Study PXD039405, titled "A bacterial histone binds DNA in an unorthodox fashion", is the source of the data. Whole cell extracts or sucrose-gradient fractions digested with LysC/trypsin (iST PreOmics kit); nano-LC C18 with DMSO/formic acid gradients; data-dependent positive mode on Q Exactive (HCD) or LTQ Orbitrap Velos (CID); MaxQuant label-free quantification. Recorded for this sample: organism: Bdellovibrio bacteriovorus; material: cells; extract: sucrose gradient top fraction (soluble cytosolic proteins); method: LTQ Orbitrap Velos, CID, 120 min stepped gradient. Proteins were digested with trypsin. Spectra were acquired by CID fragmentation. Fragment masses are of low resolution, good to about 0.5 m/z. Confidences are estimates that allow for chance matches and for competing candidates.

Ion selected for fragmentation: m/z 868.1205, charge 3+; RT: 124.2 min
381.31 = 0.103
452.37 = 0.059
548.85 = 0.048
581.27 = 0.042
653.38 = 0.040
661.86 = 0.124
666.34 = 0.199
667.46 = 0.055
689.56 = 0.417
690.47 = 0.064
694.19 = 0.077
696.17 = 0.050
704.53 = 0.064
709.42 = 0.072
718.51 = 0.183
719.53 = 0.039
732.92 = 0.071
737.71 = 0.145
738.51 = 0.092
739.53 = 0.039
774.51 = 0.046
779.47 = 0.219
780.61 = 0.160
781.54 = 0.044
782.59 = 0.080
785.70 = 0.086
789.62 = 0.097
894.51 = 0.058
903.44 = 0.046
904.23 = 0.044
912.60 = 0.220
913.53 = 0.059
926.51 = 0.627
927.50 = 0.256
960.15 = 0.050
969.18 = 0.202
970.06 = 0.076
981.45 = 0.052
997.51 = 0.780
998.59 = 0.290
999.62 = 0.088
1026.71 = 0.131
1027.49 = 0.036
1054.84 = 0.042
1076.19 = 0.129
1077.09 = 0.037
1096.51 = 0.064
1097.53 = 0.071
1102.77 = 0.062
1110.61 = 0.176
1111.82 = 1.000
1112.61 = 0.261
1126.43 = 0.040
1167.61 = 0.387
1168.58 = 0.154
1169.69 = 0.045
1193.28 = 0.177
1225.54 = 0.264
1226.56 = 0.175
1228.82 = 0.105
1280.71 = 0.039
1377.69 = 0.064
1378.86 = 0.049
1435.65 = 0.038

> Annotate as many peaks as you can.
381.31 [y3+ +YAK], 452.37 [y4+ +A], 666.34 [y6+ +DV], 779.47 [y7+ +I], 926.51 [y8+ +F], 997.51 [y9+ +A], 1110.61 [y10+ +I], 1167.61 [y11+ +G], 1280.71 [y12+ +I], 1377.69 [y13+ +P], 689.56 [y13++], 981.45 [b10+], 1096.51 [b11+ +D], 548.85 [b11++], 1225.54 [b12+ +E], 661.86 [b13++ +P], 1435.65 [b14+ +I], 718.51 [b14++], 912.60 [b18++], 969.18 [b19++ +I], 1026.71 [b20++ +D], 1076.19 [b21++ +V], 1111.82 [b22++ +A], 1193.28 [b23++ +Y], 1228.82 [b24++ +A], 709.42 [b14-H2O++], 903.44 [b18-H2O++], 960.15 [b19-H2O++], 667.46 [y6+ M+1], 927.50 [y8+ M+1], 998.59 [y9+ M+1], 1168.58 [y11+ M+1], 1226.56 [b12+ M+1], 1378.86 [y13+ M+1]

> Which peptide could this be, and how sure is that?
VTSGTHSPTLDEPIGIAFIDVAYAK
Probability correct: 99%
Competing matches: none in contention

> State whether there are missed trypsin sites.
None were missed.